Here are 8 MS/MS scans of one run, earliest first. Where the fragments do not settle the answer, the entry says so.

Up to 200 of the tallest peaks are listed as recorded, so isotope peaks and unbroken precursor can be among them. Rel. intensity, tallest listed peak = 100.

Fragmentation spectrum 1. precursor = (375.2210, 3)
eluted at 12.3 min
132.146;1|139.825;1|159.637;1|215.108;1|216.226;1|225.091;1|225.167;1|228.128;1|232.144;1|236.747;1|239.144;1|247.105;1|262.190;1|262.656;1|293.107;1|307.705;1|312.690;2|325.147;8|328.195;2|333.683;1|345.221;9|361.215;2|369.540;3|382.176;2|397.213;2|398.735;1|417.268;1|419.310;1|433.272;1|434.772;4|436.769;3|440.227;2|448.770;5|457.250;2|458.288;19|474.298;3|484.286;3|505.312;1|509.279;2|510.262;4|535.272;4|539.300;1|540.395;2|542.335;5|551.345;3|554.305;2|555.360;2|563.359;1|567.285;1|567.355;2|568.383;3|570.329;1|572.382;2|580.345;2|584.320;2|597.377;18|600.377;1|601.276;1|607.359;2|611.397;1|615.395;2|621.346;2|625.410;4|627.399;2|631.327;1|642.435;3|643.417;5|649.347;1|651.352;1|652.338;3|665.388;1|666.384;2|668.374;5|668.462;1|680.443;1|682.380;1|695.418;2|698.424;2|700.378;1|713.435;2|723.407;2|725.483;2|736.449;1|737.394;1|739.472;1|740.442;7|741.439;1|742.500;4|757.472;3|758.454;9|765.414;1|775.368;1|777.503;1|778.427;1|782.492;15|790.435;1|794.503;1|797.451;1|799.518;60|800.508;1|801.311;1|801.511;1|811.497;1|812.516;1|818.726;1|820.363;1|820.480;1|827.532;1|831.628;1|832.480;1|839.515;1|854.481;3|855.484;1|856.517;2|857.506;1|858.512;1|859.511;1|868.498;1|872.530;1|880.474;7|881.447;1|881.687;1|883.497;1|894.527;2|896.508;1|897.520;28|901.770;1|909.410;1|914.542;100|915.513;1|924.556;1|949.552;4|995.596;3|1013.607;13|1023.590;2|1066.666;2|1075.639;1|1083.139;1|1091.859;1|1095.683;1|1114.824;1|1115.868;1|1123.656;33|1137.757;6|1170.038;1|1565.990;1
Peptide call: (pyro)-QVNGKRILGR (0.80)
Peak identities: y2 at 232.144 | y3 at 345.221 | y5^2 at 307.705 | y6 at 742.500 | y7 at 799.518 | b3 at 325.147 | b4 at 382.176 | b5 at 510.262 | b6^2 at 333.683 | b9 at 949.552 | y2-17 at 215.108 | y3-17 at 328.195 | y5-17 at 597.377 | y6-17 at 725.483 | y7-17 at 782.492 | y8-17^2 at 448.770 | y9-17 at 995.596 | b6-17 at 649.347 | p-17^3 at 369.540 | p at 1123.656 | y7 M+1 at 800.508 | y7 M+2 at 801.511

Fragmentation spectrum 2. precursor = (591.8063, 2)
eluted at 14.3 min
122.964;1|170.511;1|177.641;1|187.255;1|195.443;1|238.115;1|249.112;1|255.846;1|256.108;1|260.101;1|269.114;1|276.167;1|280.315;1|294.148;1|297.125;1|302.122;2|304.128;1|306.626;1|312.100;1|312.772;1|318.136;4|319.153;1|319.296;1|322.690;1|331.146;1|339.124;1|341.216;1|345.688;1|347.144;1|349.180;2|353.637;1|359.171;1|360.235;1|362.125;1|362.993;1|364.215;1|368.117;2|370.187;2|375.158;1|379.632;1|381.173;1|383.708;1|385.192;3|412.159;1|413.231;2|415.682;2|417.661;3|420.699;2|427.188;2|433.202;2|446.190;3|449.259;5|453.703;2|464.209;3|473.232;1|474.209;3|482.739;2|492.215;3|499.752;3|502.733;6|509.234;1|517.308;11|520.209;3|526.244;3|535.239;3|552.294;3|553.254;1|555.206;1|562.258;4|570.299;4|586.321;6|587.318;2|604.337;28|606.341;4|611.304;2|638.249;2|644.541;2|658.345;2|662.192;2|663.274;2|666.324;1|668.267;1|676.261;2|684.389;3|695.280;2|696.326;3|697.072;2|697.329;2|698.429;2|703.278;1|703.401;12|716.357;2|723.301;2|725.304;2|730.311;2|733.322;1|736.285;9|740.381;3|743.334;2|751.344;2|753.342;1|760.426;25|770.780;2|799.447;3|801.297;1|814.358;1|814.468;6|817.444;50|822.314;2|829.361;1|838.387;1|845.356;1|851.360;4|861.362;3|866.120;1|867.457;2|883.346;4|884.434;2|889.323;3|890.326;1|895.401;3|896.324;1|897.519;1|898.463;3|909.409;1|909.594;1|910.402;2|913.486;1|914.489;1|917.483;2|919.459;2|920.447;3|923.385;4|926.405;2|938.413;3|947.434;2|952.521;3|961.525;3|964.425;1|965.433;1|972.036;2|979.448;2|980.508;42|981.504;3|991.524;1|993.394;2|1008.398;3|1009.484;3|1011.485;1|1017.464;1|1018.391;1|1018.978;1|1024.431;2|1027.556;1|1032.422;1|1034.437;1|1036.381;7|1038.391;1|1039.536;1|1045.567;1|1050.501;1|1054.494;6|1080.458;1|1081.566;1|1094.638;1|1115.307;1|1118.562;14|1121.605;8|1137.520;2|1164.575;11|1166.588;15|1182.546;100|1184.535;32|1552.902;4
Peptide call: TTYGGVSGTAIR (0.98)
PTMs: none; Elemental formula: C50H83N15O18; Order not shown by the fragments: G8-A10, I11-R12
Peak identities: y5 at 517.308 | y6 at 604.337 | y7 at 703.401 | y8 at 760.426 | y9 at 817.444 | y10 at 980.508 | y11 at 1081.566 | b10 at 895.401 | y6-18 at 586.321 | y9-18 at 799.447 | y6-18 M+1 at 587.318 | y10 M+1 at 981.504

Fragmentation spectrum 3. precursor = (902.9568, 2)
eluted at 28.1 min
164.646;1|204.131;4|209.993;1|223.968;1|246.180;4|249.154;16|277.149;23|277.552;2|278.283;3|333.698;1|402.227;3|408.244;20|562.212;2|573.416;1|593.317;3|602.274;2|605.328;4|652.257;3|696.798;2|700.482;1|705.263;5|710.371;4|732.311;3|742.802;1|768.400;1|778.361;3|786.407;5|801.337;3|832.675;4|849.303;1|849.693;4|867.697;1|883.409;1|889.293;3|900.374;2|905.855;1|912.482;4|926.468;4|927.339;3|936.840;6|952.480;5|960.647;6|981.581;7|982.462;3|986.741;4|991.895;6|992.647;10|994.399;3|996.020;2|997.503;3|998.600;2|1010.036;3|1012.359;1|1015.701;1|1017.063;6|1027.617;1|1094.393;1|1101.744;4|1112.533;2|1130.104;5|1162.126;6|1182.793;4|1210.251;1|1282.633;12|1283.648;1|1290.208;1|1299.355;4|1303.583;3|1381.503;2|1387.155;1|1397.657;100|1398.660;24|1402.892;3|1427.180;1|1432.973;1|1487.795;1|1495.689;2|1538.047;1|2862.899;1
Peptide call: unknown

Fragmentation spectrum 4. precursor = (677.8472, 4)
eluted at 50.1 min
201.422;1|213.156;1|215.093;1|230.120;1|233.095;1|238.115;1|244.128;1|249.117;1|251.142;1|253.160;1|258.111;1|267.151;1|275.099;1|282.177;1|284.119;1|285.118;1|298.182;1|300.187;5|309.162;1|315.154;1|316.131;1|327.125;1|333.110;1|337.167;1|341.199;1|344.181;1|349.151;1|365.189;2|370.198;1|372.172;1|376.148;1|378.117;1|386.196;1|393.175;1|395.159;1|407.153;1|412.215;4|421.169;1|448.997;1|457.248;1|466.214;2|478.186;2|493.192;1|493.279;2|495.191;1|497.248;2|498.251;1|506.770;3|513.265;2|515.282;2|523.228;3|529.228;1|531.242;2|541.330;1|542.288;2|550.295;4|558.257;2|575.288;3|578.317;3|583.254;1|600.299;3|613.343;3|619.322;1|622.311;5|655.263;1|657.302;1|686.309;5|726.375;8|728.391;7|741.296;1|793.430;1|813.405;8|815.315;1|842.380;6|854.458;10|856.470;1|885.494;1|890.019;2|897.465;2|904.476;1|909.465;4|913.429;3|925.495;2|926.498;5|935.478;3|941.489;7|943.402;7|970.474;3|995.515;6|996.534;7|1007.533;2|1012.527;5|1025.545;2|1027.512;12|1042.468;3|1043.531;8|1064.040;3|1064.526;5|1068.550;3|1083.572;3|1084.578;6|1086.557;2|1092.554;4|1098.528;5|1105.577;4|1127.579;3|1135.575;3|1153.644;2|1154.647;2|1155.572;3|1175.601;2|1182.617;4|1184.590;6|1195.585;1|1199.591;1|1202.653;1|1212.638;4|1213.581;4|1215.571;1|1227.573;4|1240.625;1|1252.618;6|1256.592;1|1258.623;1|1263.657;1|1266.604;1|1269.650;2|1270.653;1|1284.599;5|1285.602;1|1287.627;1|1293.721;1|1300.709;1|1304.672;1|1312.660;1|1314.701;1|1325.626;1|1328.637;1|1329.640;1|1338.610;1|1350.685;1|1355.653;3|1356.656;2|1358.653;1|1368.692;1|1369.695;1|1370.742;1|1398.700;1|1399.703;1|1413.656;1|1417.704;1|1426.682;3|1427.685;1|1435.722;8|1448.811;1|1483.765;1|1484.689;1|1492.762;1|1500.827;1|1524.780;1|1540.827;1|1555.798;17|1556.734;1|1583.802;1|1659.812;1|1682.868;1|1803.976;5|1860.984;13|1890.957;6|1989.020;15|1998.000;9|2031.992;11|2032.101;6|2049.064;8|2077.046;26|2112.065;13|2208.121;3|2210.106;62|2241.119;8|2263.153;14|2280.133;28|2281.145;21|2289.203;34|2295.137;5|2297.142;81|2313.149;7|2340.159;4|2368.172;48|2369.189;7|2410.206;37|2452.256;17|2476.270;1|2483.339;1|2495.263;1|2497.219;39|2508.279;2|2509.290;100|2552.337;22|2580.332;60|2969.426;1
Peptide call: none found

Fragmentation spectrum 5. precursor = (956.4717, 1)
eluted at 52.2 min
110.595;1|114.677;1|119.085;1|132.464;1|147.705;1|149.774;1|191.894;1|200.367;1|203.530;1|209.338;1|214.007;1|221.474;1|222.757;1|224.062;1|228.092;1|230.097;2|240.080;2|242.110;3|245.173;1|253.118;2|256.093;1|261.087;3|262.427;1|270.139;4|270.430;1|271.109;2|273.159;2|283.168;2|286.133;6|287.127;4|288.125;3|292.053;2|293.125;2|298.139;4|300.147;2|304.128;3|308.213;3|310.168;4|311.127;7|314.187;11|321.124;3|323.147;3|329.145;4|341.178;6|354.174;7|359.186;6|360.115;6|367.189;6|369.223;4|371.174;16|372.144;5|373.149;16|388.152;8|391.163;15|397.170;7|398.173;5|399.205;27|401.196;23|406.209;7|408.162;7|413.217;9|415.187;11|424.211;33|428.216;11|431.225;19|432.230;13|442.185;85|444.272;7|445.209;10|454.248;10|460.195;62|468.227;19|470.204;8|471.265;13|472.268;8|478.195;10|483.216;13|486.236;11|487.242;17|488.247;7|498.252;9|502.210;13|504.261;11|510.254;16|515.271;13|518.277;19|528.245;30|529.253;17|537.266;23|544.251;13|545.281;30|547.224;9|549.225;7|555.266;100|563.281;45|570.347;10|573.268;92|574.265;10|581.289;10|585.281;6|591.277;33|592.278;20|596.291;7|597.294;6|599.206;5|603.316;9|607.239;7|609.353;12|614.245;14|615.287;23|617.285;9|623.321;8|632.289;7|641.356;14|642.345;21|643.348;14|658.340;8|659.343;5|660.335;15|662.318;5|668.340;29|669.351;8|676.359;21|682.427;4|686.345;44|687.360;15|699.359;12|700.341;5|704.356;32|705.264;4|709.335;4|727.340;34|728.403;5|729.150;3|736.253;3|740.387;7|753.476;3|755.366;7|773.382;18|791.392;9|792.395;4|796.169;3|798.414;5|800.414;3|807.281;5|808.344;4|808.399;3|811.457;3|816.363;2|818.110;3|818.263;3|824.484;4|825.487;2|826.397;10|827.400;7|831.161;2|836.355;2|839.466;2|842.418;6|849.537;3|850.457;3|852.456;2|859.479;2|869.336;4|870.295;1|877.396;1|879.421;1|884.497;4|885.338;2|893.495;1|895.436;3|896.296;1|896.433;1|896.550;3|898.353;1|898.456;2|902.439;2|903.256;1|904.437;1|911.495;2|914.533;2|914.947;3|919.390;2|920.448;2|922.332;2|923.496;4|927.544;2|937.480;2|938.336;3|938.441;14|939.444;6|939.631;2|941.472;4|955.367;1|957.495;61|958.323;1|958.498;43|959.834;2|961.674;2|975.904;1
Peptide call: LCSSLSISF (0.95)
PTMs: none; Elemental formula: C42H69N9O14S; Order not shown by the fragments: L1-C2, L5-S6
Peak identities: y2 at 253.118 | y7 at 740.387 | b3 at 304.128 | b4 at 391.163 | b6 at 591.277 | b7 at 704.356 | b8 at 791.392 | b4-18 at 373.149 | b5-18 at 486.236 | b6-18 at 573.268 | b7-18 at 686.345 | b8-18 at 773.382 | a6 at 563.281 | a7 at 676.359 | p-18 at 938.441 | b6-18 M+1 at 574.265 | b6 M+1 at 592.278 | b7-18 M+1 at 687.360 | b8 M+1 at 792.395 | p-18 M+1 at 939.444

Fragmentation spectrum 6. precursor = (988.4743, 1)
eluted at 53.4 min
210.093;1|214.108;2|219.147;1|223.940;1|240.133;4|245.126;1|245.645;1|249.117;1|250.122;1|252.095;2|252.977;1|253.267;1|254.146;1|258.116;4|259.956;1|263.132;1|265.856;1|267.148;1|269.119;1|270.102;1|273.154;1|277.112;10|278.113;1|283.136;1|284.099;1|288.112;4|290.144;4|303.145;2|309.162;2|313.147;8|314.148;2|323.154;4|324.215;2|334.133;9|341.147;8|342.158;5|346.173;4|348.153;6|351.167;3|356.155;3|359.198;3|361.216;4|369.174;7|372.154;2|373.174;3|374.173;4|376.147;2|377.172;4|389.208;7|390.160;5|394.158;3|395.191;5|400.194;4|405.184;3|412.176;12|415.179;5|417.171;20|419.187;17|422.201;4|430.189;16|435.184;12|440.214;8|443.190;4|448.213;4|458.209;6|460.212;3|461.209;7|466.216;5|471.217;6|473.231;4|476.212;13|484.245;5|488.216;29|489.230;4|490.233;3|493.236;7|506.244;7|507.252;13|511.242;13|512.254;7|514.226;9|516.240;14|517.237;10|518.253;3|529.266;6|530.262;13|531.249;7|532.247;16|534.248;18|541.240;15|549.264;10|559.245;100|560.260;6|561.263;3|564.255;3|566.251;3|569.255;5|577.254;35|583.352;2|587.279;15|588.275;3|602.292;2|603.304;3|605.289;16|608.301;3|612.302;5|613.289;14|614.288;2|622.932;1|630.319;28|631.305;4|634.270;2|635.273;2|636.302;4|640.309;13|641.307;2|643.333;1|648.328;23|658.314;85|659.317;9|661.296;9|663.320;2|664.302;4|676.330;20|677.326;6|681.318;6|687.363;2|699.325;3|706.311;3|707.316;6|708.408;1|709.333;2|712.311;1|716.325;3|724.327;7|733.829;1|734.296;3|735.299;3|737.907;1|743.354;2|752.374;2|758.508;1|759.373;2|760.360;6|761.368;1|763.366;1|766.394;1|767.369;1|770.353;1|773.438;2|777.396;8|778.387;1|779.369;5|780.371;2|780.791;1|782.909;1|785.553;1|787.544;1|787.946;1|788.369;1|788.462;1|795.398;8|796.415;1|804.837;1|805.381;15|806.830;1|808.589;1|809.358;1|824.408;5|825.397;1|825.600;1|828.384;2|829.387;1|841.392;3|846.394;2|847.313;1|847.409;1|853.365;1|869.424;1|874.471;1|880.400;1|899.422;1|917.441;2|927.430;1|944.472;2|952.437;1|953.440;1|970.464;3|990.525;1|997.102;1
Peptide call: AAFEGTVFF (0.95)
PTMs: none; Elemental formula: C49H65N9O13; Order not shown by the fragments: none
Peak identities: y2 at 313.147 | y6 at 699.325 | y7 at 846.394 | y8 at 917.441 | b3 at 290.144 | b4 at 419.187 | b5 at 476.212 | b6 at 577.254 | b7 at 676.330 | y6-18 at 681.318 | y7-18 at 828.384 | y8-18 at 899.422 | b5-18 at 458.209 | b6-18 at 559.245 | b7-18 at 658.314 | b8-18 at 805.381 | a5 at 448.213 | a6 at 549.264 | a7 at 648.328 | p-18 at 970.464 | internal EGT-18 at 270.102 | internal EGT at 288.112 | internal FEG at 334.133 | internal AFE at 348.153 | internal FEGT at 435.184 | y2 M+1 at 314.148 | b7-18 M+1 at 659.317 | b7 M+1 at 677.326 | y7-18 M+1 at 829.387 | y7 M+1 at 847.409

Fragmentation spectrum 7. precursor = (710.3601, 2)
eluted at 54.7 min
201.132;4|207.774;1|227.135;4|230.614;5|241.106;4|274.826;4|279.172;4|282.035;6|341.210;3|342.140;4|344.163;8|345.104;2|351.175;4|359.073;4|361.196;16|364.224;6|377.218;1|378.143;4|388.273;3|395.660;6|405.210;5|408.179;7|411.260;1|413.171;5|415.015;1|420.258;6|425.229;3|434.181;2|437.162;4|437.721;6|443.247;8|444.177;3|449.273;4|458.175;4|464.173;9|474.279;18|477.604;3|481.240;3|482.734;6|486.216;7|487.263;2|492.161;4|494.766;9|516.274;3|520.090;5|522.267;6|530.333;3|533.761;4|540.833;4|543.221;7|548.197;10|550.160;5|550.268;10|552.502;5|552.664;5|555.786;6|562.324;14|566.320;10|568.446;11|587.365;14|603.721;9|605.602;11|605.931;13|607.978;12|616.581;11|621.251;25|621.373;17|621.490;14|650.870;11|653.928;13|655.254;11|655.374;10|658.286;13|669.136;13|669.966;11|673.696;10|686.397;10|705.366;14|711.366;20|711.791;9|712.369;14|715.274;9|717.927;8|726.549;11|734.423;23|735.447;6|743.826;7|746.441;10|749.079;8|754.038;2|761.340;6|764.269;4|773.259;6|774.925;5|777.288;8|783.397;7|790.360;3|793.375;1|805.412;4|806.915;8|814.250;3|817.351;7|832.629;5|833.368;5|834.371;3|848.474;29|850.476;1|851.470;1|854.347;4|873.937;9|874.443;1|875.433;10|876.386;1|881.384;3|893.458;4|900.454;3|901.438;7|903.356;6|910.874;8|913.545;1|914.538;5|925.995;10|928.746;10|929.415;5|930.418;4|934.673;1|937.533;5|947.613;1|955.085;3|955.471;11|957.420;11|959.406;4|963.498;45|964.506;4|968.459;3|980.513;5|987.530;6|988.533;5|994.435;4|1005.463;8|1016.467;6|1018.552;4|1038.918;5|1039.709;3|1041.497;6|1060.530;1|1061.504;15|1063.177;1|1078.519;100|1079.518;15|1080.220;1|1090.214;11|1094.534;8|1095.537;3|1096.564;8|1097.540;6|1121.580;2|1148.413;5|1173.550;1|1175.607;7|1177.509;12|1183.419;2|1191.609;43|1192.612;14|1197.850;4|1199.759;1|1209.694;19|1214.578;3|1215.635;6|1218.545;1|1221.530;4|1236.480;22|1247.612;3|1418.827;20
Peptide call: DIIDDNFILRW (0.99)
PTMs: none; Elemental formula: C66H98N16O19; Order not shown by the fragments: D1-I2
Peak identities: y2 at 361.196 | y3 at 474.279 | y4 at 587.365 | y5 at 734.423 | y6 at 848.474 | y7 at 963.498 | y8 at 1078.519 | y9 at 1191.609 | b7 at 833.368 | b10 at 1215.635 | y2-17 at 344.163 | y8-18 at 1060.530 | y8-17 at 1061.504 | b8-17 at 929.415 | internal DDN at 345.104 | b7 M+1 at 834.371 | b8-17 M+1 at 930.418 | y7 M+1 at 964.506 | y8 M+1 at 1079.518 | y9 M+1 at 1192.612

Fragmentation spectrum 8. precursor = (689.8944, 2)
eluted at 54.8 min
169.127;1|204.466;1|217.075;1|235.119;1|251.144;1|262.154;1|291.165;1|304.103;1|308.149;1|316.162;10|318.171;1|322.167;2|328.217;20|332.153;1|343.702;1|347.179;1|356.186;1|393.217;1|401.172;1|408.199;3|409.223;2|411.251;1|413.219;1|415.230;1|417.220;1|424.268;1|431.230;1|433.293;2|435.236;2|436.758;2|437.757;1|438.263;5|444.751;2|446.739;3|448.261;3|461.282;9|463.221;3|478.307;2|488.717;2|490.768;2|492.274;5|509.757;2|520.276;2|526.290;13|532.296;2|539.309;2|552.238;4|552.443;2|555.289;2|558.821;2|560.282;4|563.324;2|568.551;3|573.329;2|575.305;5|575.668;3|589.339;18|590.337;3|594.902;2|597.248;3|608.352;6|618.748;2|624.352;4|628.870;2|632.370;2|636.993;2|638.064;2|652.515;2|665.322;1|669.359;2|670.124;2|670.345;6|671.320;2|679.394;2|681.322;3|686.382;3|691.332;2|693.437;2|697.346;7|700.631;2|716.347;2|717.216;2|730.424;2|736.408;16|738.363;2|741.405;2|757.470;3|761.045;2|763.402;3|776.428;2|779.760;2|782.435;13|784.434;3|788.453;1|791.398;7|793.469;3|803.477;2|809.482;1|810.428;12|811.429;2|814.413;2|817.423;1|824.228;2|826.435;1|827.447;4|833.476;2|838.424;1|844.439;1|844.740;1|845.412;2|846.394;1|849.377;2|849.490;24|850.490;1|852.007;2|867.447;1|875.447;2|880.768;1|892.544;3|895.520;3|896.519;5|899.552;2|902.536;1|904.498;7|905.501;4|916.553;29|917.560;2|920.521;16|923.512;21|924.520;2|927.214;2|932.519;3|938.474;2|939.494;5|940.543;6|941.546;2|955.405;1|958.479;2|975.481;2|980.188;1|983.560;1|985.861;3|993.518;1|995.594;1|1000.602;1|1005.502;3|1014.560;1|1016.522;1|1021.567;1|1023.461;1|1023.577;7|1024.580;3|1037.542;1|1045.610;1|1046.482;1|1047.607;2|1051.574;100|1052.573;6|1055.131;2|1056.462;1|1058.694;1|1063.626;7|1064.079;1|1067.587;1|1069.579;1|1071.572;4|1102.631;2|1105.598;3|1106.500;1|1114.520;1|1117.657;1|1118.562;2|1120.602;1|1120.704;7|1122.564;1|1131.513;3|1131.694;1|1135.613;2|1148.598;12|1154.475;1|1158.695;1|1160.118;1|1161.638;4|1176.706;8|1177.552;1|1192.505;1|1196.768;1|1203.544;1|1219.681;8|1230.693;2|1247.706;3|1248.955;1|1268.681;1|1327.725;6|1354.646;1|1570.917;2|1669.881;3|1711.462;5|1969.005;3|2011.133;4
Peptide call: MALFPHLLQPVL (0.99)
PTMs: none; Elemental formula: C67H107N15O14S; Order not shown by the fragments: M1-A2
Peak identities: y3 at 328.217 | y8 at 916.553 | y9 at 1063.626 | y10 at 1176.706 | b3 at 316.162 | b4 at 463.221 | b5 at 560.282 | b6 at 697.346 | b7 at 810.428 | b8 at 923.512 | b9 at 1051.574 | b9^2 at 526.290 | b10 at 1148.598 | b11 at 1247.706 | b11^2 at 624.352 | y4-18 at 438.263 | y8-17 at 899.552 | b11-17 at 1230.693 | a4 at 435.236 | a5 at 532.296 | a6 at 669.359 | a7 at 782.435 | a8 at 895.520 | a9 at 1023.577 | a11 at 1219.681 | internal PH at 235.119 | internal HL at 251.144 | internal PHLL at 461.282 | internal PHLLQ at 589.339 | internal PHLLQ M+1 at 590.337 | b7 M+1 at 811.429 | y8 M+1 at 917.560 | b8 M+1 at 924.520 | a9 M+1 at 1024.580 | b9 M+1 at 1052.573

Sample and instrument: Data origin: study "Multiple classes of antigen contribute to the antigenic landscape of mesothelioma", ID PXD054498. The material is from Homo sapiens. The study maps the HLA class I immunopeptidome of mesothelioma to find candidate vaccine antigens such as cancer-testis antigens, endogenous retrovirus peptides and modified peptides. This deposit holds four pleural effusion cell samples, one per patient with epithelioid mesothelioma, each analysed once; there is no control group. Sample conditions: material: pleural effusion cells; clinical group: epithelioid malignant pleural mesothelioma; extract: HLA class I peptides (W6/32 immunoprecipitation). Was there a digestion step? No, the peptides were measured without protease treatment. Instrument for these spectra: Bruker Daltonics timsTOF series.